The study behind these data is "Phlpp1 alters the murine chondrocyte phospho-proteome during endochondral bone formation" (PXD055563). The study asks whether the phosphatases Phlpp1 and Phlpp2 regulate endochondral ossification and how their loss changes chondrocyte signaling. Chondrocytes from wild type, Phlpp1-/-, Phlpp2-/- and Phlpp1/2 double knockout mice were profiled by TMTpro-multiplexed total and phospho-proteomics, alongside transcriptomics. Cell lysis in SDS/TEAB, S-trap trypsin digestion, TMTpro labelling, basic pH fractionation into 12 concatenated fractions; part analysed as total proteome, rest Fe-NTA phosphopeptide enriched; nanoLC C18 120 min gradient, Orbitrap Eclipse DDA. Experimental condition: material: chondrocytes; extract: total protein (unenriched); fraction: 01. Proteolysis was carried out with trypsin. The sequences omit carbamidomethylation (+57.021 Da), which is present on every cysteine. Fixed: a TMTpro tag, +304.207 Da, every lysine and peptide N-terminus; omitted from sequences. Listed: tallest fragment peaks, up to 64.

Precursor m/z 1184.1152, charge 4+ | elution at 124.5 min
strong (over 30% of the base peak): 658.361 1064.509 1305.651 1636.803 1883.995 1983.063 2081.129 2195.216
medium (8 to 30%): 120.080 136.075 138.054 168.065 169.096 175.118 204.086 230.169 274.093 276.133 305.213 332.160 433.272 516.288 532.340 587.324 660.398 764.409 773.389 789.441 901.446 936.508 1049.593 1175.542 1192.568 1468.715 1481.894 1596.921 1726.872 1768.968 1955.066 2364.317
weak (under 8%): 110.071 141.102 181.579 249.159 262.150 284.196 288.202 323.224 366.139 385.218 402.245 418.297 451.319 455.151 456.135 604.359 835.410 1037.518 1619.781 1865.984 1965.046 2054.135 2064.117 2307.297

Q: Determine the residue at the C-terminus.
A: It is arginine (R).

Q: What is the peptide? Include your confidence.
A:
  QVQEFLKDGDDVVIIGLFQGDGDPAYLQYQDAANNLR, very strong

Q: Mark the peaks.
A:
175.118	y1 +R
288.202	y2 +L
402.245	y3 +N
516.288	y4 +N
587.324	y5 +A
658.361	y6 +A
773.389	y7 +D
901.446	y8 +Q
1064.509	y9 +Y
1192.568	y10 +Q
1305.651	y11 +L
1468.715	y12 +Y
1636.803	y14 +PA
433.272	b1 +Q
532.340	b2 +V
660.398	b3 +Q
789.441	b4 +E
936.508	b5 +F
1049.593	b6 +L
1481.894	b7 +K
1596.921	b8 +D
1768.968	b10 +GD
1883.995	b11 +D
1983.063	b12 +V
2195.216	b14 +VI
385.218	y3-NH3
1175.542	y10-NH3
1619.781	y14-NH3
1865.984	b11-H2O
1965.046	b12-H2O
2064.117	b13-H2O
1955.066	a12
141.102	internal PA-CO
169.096	internal PA
276.133	internal FQ
284.196	internal IIG
332.160	internal PAY
120.080	imm F
136.075	imm Y
305.213	tag ion

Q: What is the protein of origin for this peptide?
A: Protein disulfide-isomerase A4 (Pdia4, P08003), residues 288 to 324.